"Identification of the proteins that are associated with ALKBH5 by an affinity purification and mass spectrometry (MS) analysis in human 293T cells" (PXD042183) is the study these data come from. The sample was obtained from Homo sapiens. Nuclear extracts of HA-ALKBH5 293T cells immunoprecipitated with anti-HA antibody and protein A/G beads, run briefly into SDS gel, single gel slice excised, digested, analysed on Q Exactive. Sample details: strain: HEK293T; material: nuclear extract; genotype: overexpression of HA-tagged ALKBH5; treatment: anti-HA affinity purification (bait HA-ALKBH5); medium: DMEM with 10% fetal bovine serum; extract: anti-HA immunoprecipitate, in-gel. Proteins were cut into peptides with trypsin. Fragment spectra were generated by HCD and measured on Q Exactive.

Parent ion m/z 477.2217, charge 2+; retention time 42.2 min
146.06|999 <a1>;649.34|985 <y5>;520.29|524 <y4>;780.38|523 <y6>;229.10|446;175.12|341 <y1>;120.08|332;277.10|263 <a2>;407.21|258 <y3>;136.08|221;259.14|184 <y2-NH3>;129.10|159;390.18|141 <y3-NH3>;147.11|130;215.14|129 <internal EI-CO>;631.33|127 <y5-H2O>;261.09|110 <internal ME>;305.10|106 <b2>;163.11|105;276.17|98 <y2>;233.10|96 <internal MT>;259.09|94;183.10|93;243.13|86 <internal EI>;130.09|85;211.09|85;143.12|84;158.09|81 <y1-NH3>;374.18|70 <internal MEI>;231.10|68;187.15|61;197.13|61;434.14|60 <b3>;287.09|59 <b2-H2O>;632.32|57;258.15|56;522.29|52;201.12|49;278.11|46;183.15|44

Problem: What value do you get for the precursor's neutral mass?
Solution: 952.429 Da, obtained as 2 × (m/z − 1.00728).

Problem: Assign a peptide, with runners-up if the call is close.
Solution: [+42.0106]-MMEIMTR (high)

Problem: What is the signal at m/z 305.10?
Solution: That peak, m/z 305.10, is b2: the first 2 residues (MM), charge 1+.

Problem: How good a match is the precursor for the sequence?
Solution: Error +11.3 ppm vs. calculated m/z 477.2163.